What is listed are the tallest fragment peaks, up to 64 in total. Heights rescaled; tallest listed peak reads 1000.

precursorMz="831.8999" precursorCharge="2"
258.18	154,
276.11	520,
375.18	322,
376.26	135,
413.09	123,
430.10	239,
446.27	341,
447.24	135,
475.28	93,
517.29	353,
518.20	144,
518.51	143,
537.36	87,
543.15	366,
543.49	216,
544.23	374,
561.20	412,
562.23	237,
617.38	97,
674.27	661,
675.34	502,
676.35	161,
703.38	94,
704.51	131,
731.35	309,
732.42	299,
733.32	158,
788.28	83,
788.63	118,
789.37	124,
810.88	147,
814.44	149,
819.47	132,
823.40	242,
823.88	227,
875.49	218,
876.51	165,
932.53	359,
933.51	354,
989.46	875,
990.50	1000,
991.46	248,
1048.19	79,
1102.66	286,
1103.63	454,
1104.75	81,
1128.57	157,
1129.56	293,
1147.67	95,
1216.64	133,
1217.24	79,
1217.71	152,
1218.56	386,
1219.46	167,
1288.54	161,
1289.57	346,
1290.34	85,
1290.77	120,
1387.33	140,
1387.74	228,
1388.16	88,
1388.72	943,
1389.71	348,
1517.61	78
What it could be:
1. (+27.99)-GC(+57.02)TTIIGGGDSVAAVEK (90%)
Modified residues: formylation on the N-terminus and carbamidomethylation on C2 | Matched intensity: 41% | Protein match: Phosphoglycerate kinase (AB1Y20_022475, A0AB34JJ34) | Location: 433-449 | Precursor neutral mass: 1661.785 Da
Peak identities:
  258.18 y2-H2O
  276.11 y2
  375.18 y3
  430.10 b4-H2O
  446.27 y4
  447.24 y4 isotope
  517.29 y5
  518.20 y5 isotope
  543.15 b5-H2O
  561.20 b5
  674.27 b6
  703.38 y7
  731.35 b7
  788.28 b8
  789.37 y16++
  875.49 y9
  932.53 y10
  989.46 y11
  1102.66 y12
  1128.57 b12-H2O
  1288.54 b14
  1387.74 b15

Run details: organism=Prymnesium parvum. Sample conditions: strain: 12B1; material: lyophilized cell pellet; extract: tryptic peptides (urea/SDS lysate). Proteins were subjected to digestion with trypsin. Mass spectrometer: Orbitrap Fusion. Fragmentation method: CID. Fragment m/z values are accurate only to about 0.5.